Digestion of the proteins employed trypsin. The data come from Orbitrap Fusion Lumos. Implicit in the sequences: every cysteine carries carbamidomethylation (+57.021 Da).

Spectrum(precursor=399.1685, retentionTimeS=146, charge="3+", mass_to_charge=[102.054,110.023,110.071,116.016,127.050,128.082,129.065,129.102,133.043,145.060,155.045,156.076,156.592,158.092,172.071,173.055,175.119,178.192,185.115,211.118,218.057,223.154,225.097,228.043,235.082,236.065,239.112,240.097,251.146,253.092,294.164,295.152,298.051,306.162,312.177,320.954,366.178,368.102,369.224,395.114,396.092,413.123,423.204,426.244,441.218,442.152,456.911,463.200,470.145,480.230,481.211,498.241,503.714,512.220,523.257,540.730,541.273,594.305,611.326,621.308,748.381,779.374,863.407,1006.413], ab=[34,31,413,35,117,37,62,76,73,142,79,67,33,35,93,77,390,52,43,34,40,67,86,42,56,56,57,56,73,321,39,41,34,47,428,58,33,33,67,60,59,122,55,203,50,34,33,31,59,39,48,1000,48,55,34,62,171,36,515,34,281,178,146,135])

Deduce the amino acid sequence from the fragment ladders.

Precursor neutral mass is 1194.484 Da (m/z 399.1685, charge state 3+).

The y-ion series, read from the C-terminus, with a start of 19.018 (water plus a proton):
y1 175.119: +156.101 = R
y2 312.177: +137.058 = H
y3 441.218: +129.041 = E
y4 498.241: +57.023 = G
y5 611.326: +113.085 = L/I
y6 748.381: +137.055 = H
y7 863.407: +115.026 = D
Last y ion to whole peptide (MH+): 332.08 = a gap, left open

So far the sequence reads <gap 332.08>DHLGEHR, with masses in place of the unread parts. Read L as L or I.

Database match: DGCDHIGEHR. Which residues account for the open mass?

Gap 332.08 -> DGC[+57.0215] (332.079)
Whole peptide: calculated 1194.484 Da, measured 1194.484.

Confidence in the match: 0.99
Interpreted peaks:
mz,ion
102.054,imm. E
110.071,imm. H
133.043,imm. C(cam)
145.060,a2
155.045,b2-H2O
156.592,y2 2+
158.092,y1-NH3
173.055,b2
175.119,y1
218.057,int(GC)
225.097,int(DH-CO)
253.092,int(DH)
294.164,y2-H2O
295.152,y2-NH3
306.162,y5 2+
312.177,y2
366.178,y6-NH3 2+
413.123,int(CDH)
423.204,y3-H2O
441.218,y3
470.145,int(GCDH)
480.230,y4-H2O
481.211,y4-NH3
498.241,y4
503.714,y8-NH3 2+
512.220,y8 2+
540.730,y9 2+
611.326,y5
748.381,y6
863.407,y7
1006.413,y8-NH3